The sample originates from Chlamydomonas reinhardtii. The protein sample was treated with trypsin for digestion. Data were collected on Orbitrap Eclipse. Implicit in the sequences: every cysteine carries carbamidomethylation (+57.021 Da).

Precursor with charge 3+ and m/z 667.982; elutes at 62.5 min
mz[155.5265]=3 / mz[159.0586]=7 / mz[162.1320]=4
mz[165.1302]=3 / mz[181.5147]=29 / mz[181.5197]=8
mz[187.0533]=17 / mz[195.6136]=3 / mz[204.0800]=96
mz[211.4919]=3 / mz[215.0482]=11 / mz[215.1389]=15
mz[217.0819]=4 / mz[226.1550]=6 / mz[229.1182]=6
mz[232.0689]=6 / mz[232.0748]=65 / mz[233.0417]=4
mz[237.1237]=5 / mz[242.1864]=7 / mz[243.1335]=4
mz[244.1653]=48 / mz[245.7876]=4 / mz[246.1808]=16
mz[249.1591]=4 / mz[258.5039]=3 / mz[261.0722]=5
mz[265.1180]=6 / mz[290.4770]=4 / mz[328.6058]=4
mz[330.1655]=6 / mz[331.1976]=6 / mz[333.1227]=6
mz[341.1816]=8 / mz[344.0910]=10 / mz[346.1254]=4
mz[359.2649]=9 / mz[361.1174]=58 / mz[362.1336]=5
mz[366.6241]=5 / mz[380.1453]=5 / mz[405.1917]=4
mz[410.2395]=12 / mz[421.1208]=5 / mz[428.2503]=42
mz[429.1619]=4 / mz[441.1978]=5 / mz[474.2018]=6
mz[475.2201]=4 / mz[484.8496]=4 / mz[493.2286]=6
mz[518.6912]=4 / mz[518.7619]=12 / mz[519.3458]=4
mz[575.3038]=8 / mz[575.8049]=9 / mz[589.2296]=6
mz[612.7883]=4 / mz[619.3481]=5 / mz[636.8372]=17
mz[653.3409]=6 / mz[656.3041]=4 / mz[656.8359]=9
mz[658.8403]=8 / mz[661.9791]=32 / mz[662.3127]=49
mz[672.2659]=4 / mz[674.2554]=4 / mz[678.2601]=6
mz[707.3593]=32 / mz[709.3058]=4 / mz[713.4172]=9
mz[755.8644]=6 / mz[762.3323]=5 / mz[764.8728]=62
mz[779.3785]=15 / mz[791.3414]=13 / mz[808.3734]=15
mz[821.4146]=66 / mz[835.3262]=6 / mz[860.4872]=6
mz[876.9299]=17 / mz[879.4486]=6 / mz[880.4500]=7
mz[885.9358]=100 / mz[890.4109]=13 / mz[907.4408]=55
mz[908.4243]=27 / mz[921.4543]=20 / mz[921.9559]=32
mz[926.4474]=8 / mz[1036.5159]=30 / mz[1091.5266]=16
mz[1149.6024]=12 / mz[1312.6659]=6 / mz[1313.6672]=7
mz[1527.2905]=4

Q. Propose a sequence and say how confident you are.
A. {"CAEIDTYIKECMELVK": 0.99}

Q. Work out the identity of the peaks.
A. 246.1808 [y2] | 359.2649 [y3] | 619.3481 [y5] | 779.3785 [y6] | 908.4243 [y7] | 1036.5159 [y8] | 518.7619 [y8²⁺] | 1149.6024 [y9] | 575.3038 [y9²⁺] | 1312.6659 [y10] | 656.8359 [y10²⁺] | 707.3593 [y11²⁺] | 764.8728 [y12²⁺] | 821.4146 [y13²⁺] | 885.9358 [y14²⁺] | 921.4543 [y15²⁺] | 232.0748 [b2] | 361.1174 [b3] | 474.2018 [b4] | 589.2296 [b5] | 890.4109 [y7-H2O] | 755.8644 [y12-H2O²⁺] | 876.9299 [y14-H2O²⁺] | 672.2659 [b6-H2O] | 835.3262 [b7-H2O] | 204.0800 [a2] | 333.1227 [a3] | 661.9791 [precursor-H2O³⁺] | 662.3127 [precursor-NH3³⁺] | 215.1389 [EI-CO internal] | 217.0819 [DT internal] | 229.1182 [ID internal] | 237.1237 [TY-CO internal] | 242.1864 [IK internal] | 243.1335 [EI internal] | 265.1180 [TY internal] | 330.1655 [IDT internal] | 362.1336 [DTY-H2O internal] | 380.1453 [DTY internal] | 421.1208 [ECM internal] | 493.2286 [IDTY internal] | 575.8049 [y9²⁺+i] | 921.9559 [y15²⁺+i] | 1313.6672 [y10+i]

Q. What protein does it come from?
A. Dynein beta chain, flagellar outer arm (ODA4, Q39565), residues 791 to 806 (other genes whose proteins hold it: 1).